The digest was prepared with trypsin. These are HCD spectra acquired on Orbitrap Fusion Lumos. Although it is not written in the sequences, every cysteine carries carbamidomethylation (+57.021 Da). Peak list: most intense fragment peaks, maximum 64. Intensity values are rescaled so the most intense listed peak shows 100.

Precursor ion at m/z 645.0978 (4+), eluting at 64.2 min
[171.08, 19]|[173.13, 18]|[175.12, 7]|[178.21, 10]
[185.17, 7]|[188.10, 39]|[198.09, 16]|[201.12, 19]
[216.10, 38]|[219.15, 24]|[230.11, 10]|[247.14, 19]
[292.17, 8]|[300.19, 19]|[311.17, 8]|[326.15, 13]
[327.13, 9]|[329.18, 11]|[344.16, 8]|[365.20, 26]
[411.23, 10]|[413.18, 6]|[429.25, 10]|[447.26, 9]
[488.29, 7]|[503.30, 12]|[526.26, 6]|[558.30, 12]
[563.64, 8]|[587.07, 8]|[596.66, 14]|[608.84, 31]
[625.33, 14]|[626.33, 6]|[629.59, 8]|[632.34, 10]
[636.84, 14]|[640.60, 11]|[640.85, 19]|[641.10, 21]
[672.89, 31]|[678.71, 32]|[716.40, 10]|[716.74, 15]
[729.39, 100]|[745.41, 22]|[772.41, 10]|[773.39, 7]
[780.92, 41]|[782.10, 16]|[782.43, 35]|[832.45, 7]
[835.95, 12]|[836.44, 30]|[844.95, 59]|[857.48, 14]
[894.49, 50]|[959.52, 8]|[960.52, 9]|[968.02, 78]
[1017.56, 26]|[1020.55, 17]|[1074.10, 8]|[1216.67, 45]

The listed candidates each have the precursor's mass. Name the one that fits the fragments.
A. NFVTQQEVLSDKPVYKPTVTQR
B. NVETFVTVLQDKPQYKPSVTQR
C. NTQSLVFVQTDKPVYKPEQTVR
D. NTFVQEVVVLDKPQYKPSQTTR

C, peptide NTQSLVFVQTDKPVYKPEQTVR. Counting the matched b and y ions gives 4 for A, 2 for B, 23 for C and 2 for D.

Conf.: very high
Assigned peaks: 173.13 internal-SL-CO; 175.12 y1; 188.10 a2; 198.09 b2-H2O; 201.12 internal-SL; 216.10 b2; 219.15 internal-VF-CO; 230.11 internal-TQ; 247.14 internal-VF; 292.17 internal-YK; 300.19 internal-SLV; 311.17 internal-QSL-H2O; 326.15 b3-H2O; 327.13 b3-NH3; 329.18 internal-QSL; 344.16 b3; 365.20 y6++; 413.18 b4-H2O; 429.25 y7++; 447.26 internal-SLVF; 488.29 internal-KPVY; 503.30 y4; 526.26 b5-H2O; 563.64 y14+++; 596.66 y15+++; 608.84 y10++; 625.33 b6-H2O; 632.34 y5; 640.60 precursor-H2O++++; 640.85 precursor-NH3++++; 641.10 precursor-NH3++++ isotope; 672.89 y11++; 678.71 y17+++; 716.40 y18+++; 716.74 y18+++ isotope; 729.39 y6; 745.41 y19+++; 772.41 b7-H2O; 780.92 y13++; 835.95 y14-H2O++; 836.44 y14-NH3++; 844.95 y14++; 857.48 y7; 894.49 y15++; 959.52 y16-NH3++; 968.02 y16++; 1020.55 y8; 1074.10 y18++; 1216.67 y10